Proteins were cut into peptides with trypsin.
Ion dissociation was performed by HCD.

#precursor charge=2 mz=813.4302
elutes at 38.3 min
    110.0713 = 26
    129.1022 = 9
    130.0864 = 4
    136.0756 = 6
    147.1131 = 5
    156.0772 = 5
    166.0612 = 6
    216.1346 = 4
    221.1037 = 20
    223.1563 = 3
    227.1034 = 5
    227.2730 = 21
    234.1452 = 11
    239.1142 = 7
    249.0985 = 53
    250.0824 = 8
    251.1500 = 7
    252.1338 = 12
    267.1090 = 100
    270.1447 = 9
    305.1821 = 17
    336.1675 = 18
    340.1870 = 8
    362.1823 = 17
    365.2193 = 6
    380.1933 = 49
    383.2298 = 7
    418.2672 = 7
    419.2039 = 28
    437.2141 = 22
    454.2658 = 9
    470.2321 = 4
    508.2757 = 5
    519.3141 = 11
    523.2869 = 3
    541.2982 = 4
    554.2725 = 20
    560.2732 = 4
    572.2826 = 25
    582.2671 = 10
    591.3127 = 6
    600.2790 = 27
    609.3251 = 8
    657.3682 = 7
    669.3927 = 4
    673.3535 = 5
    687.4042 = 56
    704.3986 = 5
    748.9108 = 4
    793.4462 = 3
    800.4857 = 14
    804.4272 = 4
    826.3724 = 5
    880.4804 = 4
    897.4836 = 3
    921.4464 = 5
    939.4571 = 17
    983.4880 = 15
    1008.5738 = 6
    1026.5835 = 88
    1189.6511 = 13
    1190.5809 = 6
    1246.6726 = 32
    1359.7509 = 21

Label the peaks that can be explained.
267.1090 [b2], 1026.5835 [y10], 687.4042 [y7], 249.0985 [b2-H2O], 380.1933 [b3], 1246.6726 [y12], 419.2039 [b4-H2O], 600.2790 [b5], 110.0713 [Imm-H], 572.2826 [a5], 437.2141 [b4], 1359.7509 [y13], 554.2725 [b10++], 305.1821 [y3], 362.1823 [b3-H2O], 939.4571 [b8], 800.4857 [y8], 1189.6511 [y11], 252.1338 [PAT-H2O internal], 234.1452 [y2], 519.3141 [y5], 582.2671 [b5-H2O], 454.2658 [PATIA internal], 129.1022 [y1-H2O], 270.1447 [PAT internal], 340.1870 [PEL internal], 609.3251 [PELPAT internal], 239.1142 [a2], 383.2298 [LPAT internal], 418.2672 [y4], 251.1500 [HL internal], 1008.5738 [y10-H2O], 1190.5809 [b11-H2O], 136.0756 [Imm-Y], 921.4464 [b8-H2O], 147.1131 [y1], 508.2757 [PELPA internal], 227.1034 [PE internal], 826.3724 [b7], 216.1346 [y2-H2O], 669.3927 [y7-H2O], 804.4272 [prec-H2O++], 470.2321 [b8++], 541.2982 [PATIAS internal], 130.0864 [y1-NH3], 748.9108 [y14++], 223.1563 [HL-CO internal]

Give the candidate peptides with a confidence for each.
EHLGYPELPATIASK
Assignment confidence: near certain, 99%